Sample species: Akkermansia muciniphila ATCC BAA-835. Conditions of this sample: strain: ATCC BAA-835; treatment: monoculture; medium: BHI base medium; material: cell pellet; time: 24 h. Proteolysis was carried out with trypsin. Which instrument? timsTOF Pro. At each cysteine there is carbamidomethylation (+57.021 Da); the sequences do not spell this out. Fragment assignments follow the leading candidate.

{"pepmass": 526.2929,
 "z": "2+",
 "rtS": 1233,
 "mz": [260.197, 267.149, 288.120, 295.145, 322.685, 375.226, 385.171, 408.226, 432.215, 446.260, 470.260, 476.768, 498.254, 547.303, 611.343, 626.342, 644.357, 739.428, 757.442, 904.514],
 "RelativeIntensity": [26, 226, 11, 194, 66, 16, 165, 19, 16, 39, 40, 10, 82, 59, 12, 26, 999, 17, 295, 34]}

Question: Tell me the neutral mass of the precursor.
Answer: The neutral mass is 1050.571 Da, from (m/z − 1.00728) × 2.

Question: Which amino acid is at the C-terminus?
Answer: The residue is lysine (K).

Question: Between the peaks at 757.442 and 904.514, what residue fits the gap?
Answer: gap=147.072; residue=phenylalanine (F); residue mass=147.068

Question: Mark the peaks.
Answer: {"y2": 260.197, "y3": 375.226, "y4": 446.260, "y5": 547.303, "y6": 644.357, "y6^2": 322.685, "y7": 757.442, "y8": 904.514, "b2": 295.145, "b3": 408.226, "y6-18": 626.342, "y7-18": 739.428, "a2": 267.149, "int TAD": 288.120, "int PTAD": 385.171, "int PTADL": 498.254}

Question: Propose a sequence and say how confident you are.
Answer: FFIPTADLK
Match confidence: almost certain

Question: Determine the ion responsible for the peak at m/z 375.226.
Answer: Ion y3 is the peak at m/z 375.226: the last 3 residues (DLK), charge 1+.

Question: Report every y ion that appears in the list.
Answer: y2, y3, y4, y5, y6, y7 and y8.

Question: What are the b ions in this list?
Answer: b2 and b3.